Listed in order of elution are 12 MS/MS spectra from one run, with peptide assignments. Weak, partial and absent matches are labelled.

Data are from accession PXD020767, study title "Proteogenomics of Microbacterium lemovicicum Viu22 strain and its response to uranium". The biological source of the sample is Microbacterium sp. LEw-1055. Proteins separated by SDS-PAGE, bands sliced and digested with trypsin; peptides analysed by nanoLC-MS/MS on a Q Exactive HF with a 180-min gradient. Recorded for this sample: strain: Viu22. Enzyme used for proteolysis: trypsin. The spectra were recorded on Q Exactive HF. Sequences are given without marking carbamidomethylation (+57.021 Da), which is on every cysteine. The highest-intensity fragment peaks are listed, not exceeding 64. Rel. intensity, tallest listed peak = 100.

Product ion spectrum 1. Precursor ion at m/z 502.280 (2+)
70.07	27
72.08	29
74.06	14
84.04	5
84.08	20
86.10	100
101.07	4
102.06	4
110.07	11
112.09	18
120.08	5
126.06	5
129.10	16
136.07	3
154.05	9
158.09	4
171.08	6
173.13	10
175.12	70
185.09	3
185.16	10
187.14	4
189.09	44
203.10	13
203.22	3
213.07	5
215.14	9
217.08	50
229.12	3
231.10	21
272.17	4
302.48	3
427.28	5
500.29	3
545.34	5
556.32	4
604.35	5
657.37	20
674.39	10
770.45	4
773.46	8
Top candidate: no reliable match

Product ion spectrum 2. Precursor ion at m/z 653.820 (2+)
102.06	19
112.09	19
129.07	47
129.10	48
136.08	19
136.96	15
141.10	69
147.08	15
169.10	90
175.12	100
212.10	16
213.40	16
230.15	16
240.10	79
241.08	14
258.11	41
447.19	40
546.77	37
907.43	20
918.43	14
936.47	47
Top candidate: unassigned

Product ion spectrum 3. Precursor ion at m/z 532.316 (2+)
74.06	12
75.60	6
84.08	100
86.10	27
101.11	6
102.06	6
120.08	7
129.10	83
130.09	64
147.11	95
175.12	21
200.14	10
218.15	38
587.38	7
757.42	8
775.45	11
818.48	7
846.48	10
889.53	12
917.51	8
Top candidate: RLFLGSTAAK
Confidence in the match: 85%
Could also be: nothing close
Share of listed intensity explained: 92%
Cleavages seen: 4 of 9
Labelled peaks: immonium K-NH3 at 84.08 | y1 at 147.11 | y1-H2O at 129.10 | y1-NH3 at 130.09 | y2 at 218.15 | immonium L/I at 86.10 | immonium T at 74.06 | y9-H2O at 889.53 | b7 at 775.45 | y2-H2O at 200.14 | b8 at 846.48 | b9 at 917.51 | b7-H2O at 757.42 | immonium F at 120.08 | b5 at 587.38 | immonium K at 101.11

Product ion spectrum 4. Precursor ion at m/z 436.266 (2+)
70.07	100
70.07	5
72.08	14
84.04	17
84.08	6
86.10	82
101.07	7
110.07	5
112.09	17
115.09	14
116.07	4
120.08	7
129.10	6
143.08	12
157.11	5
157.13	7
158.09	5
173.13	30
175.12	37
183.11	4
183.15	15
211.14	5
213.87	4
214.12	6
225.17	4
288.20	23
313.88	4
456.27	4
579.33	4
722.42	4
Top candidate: no confident match

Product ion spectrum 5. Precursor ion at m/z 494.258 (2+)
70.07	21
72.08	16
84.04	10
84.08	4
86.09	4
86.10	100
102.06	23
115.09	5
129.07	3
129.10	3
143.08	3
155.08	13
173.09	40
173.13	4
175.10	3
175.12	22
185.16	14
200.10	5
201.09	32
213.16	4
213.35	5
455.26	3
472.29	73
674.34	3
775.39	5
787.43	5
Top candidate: AEISDPSLR
Confidence in the match: 65%
Could also be: nothing close
Labelled peaks: immonium L/I at 86.10 | y4 at 472.29 | a2 at 173.09 | b2 at 201.09 | immonium E at 102.06 | y1 at 175.12 | immonium P at 70.07 | immonium E-H2O at 84.04 | y7 at 787.43 | y6 at 674.34 | y4-NH3 at 455.26

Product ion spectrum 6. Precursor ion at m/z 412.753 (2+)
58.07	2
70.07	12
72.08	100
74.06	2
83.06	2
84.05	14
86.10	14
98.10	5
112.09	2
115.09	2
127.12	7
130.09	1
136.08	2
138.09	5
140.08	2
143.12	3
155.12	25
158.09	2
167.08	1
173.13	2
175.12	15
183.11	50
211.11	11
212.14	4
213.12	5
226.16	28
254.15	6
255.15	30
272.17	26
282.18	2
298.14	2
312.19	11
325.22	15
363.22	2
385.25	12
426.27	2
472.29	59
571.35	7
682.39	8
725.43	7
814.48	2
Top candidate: LATPGLPR
Confidence in the match: 35%
Could also be: nothing close
Labelled peaks: y2-NH3 at 255.15 | y2 at 272.17 | y1 at 175.12 | immonium L/I at 86.10 | immonium P at 70.07 | y3 at 385.25 | immonium T at 74.06 | immonium R-NH3 at 112.09 | y1-NH3 at 158.09

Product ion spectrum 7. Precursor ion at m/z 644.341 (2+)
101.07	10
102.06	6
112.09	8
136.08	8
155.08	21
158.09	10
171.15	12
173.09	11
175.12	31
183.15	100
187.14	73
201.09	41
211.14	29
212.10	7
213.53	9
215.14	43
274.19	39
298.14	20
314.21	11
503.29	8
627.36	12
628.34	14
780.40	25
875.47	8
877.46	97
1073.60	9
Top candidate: AEPLPGGYTAVGR
Confidence in the match: 90%
Could also be: nothing close
Share of listed intensity explained: 40%
Cleavages seen: 6 of 12
Labelled peaks: y9 at 877.46 | b2 at 201.09 | y1 at 175.12 | y8 at 780.40 | b3 at 298.14 | a2 at 173.09 | y1-NH3 at 158.09 | immonium R-NH3 at 112.09 | y5 at 503.29 | immonium Y at 136.08 | immonium E at 102.06

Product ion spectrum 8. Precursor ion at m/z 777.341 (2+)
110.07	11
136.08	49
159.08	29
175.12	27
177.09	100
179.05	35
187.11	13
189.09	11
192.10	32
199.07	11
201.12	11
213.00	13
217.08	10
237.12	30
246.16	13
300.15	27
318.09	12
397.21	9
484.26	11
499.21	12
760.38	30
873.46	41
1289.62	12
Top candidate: unknown

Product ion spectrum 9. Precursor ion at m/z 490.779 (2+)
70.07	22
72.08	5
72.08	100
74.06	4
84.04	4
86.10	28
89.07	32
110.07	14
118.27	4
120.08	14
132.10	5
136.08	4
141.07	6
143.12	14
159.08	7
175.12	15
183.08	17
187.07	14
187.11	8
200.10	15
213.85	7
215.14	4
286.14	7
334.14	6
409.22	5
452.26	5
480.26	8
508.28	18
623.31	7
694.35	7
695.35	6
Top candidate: unassigned

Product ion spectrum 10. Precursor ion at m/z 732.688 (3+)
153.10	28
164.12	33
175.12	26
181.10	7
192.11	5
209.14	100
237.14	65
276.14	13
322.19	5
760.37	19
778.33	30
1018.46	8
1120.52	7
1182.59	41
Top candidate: no confident match

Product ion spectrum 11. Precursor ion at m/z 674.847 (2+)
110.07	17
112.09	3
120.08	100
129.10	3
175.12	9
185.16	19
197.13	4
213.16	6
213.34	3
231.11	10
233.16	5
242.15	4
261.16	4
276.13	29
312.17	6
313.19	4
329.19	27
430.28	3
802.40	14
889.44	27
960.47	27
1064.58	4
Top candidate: GAFLASGSLSEPGR
Confidence in the match: 80%
Could also be: GAFLASGTLSDPGR, probability 5%
Labelled peaks for the first candidate: immonium F at 120.08 | b3 at 276.13 | y3 at 329.19 | y9 at 889.44 | y10 at 960.47 | y8 at 802.40 | y1 at 175.12 | y3-NH3 at 312.17 | int FL-CO at 233.16 | int FL at 261.16 | immonium R-NH3 at 112.09

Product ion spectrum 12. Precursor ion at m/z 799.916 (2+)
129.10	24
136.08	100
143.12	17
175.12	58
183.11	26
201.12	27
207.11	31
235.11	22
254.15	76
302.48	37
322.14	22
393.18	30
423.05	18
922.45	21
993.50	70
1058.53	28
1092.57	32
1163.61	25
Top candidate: none found